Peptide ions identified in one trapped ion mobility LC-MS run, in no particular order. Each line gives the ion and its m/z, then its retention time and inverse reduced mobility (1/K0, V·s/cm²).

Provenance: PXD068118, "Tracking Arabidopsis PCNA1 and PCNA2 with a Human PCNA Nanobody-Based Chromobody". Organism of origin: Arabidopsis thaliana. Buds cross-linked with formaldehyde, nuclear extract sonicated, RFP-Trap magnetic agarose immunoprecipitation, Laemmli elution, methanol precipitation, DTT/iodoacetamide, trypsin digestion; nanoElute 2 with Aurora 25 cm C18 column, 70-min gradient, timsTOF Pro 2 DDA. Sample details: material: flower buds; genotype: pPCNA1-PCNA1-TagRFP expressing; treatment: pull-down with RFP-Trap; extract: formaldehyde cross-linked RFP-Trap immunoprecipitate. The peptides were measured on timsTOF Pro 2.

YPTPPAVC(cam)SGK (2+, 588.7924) RT 20.9 min; 1/K0 = 0.870
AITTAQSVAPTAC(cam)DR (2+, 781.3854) RT 19.2 min; 1/K0 = 1.006
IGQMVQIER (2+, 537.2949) RT 27.5 min; 1/K0 = 0.845
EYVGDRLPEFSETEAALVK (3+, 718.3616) RT 57.4 min; 1/K0 = 0.895
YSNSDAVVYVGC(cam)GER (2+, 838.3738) RT 26.4 min; 1/K0 = 1.034
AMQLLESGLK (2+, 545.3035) RT 43.9 min; 1/K0 = 0.864
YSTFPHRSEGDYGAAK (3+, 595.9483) RT 13.8 min; 1/K0 = 0.844
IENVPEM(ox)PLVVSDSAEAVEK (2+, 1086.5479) RT 45.8 min; 1/K0 = 1.198
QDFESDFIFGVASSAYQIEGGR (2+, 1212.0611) RT 76.2 min; 1/K0 = 1.217
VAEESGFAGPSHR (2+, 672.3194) RT 13.7 min; 1/K0 = 0.958
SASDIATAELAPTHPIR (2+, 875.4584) RT 35.2 min; 1/K0 = 1.160
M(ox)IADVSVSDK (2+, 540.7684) RT 18.4 min; 1/K0 = 0.832
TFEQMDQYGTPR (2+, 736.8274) RT 26.5 min; 1/K0 = 0.967
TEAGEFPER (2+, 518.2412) RT 16.0 min; 1/K0 = 0.820
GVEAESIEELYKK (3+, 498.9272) RT 36.2 min; 1/K0 = 0.797
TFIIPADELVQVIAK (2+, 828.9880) RT 77.5 min; 1/K0 = 1.100
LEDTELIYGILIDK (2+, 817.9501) RT 74.3 min; 1/K0 = 1.046
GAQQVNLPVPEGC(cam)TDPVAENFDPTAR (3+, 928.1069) RT 58.9 min; 1/K0 = 0.969
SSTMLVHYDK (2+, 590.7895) RT 18.6 min; 1/K0 = 0.906
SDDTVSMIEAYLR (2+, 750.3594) RT 70.3 min; 1/K0 = 0.986
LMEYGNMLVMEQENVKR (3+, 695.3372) RT 50.5 min; 1/K0 = 0.922
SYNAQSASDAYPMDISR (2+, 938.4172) RT 32.4 min; 1/K0 = 1.102
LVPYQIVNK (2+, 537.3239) RT 35.4 min; 1/K0 = 0.850
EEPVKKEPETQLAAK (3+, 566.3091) RT 12.8 min; 1/K0 = 0.835
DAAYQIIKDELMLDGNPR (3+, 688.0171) RT 66.1 min; 1/K0 = 0.918
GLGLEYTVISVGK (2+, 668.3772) RT 59.8 min; 1/K0 = 0.955
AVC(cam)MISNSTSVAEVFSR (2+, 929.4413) RT 58.7 min; 1/K0 = 1.111
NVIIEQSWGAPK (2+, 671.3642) RT 40.6 min; 1/K0 = 0.941
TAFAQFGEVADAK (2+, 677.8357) RT 42.6 min; 1/K0 = 0.953
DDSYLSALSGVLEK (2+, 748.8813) RT 71.1 min; 1/K0 = 0.987
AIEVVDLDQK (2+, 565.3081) RT 36.5 min; 1/K0 = 0.871
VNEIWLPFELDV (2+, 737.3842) RT 81.0 min; 1/K0 = 0.999
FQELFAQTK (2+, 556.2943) RT 36.0 min; 1/K0 = 0.882
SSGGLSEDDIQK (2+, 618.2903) RT 15.5 min; 1/K0 = 0.886
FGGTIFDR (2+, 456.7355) RT 36.8 min; 1/K0 = 0.783
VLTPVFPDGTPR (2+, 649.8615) RT 47.0 min; 1/K0 = 0.911
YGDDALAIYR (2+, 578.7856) RT 36.3 min; 1/K0 = 0.875
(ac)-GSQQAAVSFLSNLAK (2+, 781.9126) RT 73.8 min; 1/K0 = 1.088
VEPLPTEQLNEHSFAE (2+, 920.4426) RT 47.6 min; 1/K0 = 1.089
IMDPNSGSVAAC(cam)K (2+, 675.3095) RT 16.5 min; 1/K0 = 0.920
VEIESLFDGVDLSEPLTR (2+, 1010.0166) RT 75.7 min; 1/K0 = 1.188
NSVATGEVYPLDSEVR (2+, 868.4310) RT 40.2 min; 1/K0 = 1.068
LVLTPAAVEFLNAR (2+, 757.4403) RT 71.5 min; 1/K0 = 1.028
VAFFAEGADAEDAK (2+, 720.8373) RT 38.7 min; 1/K0 = 1.004
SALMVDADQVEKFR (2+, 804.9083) RT 44.3 min; 1/K0 = 1.109
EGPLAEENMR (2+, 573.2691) RT 19.2 min; 1/K0 = 0.856
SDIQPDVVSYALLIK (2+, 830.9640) RT 71.1 min; 1/K0 = 1.069
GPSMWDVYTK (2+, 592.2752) RT 41.7 min; 1/K0 = 0.892
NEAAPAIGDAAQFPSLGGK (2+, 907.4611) RT 51.8 min; 1/K0 = 1.093
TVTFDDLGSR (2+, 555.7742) RT 32.3 min; 1/K0 = 0.852
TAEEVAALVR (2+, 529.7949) RT 32.9 min; 1/K0 = 0.824
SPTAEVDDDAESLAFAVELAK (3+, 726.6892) RT 70.5 min; 1/K0 = 0.979
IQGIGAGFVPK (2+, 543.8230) RT 42.3 min; 1/K0 = 0.885
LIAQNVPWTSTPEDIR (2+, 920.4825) RT 53.6 min; 1/K0 = 1.094
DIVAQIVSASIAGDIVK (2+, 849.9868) RT 77.4 min; 1/K0 = 1.072
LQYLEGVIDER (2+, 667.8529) RT 48.2 min; 1/K0 = 0.959
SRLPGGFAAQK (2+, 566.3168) RT 18.4 min; 1/K0 = 0.873
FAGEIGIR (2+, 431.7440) RT 29.3 min; 1/K0 = 0.775
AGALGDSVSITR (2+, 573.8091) RT 27.0 min; 1/K0 = 0.868
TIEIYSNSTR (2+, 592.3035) RT 22.4 min; 1/K0 = 0.889
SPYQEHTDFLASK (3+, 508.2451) RT 24.5 min; 1/K0 = 0.779
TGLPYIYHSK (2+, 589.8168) RT 29.5 min; 1/K0 = 0.919
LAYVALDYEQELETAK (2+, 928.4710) RT 59.5 min; 1/K0 = 1.151
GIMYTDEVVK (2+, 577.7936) RT 32.7 min; 1/K0 = 0.870